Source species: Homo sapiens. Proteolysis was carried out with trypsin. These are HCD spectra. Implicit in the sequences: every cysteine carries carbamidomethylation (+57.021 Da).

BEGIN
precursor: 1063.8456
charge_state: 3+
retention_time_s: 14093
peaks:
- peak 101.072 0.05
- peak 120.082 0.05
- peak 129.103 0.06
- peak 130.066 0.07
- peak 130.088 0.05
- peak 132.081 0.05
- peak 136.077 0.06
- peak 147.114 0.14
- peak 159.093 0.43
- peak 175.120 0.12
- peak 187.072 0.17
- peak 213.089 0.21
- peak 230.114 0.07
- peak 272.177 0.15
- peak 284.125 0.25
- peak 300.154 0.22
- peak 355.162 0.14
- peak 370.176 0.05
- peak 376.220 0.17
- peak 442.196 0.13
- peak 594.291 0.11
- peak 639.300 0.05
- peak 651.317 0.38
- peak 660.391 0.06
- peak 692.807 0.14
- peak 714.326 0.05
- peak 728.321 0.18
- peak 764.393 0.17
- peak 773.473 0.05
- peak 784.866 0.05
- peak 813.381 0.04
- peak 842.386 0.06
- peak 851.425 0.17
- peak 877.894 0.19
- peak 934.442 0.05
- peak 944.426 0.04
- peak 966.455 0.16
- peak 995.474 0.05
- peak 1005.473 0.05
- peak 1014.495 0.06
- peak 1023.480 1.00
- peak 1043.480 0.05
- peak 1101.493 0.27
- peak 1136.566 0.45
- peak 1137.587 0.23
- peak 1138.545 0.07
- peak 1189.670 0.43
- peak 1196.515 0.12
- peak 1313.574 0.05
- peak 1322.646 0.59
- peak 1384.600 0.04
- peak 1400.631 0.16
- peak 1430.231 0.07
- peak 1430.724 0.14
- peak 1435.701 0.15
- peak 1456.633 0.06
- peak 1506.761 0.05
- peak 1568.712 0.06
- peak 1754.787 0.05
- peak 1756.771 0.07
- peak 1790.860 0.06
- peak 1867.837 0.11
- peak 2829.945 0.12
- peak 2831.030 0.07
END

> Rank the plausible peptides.
DALPSGGAGSSLSQGDPDAAIWLGDSLGSMTQK
Assignment confidence: 99%

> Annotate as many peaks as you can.
147.114 -> y1; 376.220 -> y3; 594.291 -> y5; 651.317 -> y6; 764.393 -> y7; 851.425 -> y8; 966.455 -> y9; 1023.480 -> y10; 1136.566 -> y11; 1322.646 -> y12; 1506.761 -> y14; 187.072 -> b2; 300.154 -> b3; 813.381 -> b10; 1400.631 -> b16; 1754.787 -> b20; 1867.837 -> b21; 129.103 -> y1-H2O; 130.088 -> y1-NH3; 1005.473 -> y10-H2O; 995.474 -> b12-H2O; 213.089 -> internal DP; 230.114 -> internal TQ; 284.125 -> internal PDA; 355.162 -> internal PDAA; 101.072 -> imm. Q; 159.093 -> imm. W